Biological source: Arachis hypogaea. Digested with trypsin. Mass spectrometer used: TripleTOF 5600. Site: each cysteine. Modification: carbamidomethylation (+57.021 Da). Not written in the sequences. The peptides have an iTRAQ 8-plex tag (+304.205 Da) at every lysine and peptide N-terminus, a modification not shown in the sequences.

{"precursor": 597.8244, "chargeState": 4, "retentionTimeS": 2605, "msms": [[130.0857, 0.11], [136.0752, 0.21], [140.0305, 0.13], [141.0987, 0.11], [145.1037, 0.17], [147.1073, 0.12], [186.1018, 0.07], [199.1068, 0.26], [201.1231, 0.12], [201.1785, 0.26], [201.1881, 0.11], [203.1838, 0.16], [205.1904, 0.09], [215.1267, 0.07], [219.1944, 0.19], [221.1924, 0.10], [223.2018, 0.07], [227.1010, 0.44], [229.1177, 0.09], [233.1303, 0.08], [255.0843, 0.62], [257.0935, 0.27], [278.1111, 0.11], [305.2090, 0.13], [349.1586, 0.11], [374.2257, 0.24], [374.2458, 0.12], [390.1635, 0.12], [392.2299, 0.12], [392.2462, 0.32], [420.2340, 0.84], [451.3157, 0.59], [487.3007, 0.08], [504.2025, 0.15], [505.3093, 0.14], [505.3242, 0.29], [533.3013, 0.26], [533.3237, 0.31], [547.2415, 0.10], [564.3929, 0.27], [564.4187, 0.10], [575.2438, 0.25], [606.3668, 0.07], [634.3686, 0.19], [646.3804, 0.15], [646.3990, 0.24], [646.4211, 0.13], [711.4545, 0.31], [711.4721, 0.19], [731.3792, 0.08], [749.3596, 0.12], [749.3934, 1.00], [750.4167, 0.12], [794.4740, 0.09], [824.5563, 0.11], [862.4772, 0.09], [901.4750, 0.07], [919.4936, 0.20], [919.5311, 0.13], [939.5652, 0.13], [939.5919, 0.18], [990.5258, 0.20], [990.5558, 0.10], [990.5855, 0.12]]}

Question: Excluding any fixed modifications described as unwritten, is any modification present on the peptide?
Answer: No, there is none to report.

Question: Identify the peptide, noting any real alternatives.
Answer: SLEDLGAPEYNAIFLK
Assignment confidence: almost certain, 99%

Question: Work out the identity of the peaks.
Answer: 749.3934 (b4) | 451.3157 (y1) | 392.2462 (b1) | 505.3242 (b2) | 564.3929 (y2) | 575.2438 (internal-PEYNA) | 136.0752 (imm Y) | 919.4936 (b6) | 990.5258 (y15-NH3²⁺) | 711.4721 (y3) | 634.3686 (b3) | 504.2025 (internal-PEYN) | 305.2090 (whole tag) | 390.1635 (internal-PEY) | 824.5563 (y4) | 990.5558 (b7) | 862.4772 (b5) | 731.3792 (b4-H2O) | 901.4750 (b6-H2O) | 606.3668 (a3)

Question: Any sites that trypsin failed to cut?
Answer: None were missed.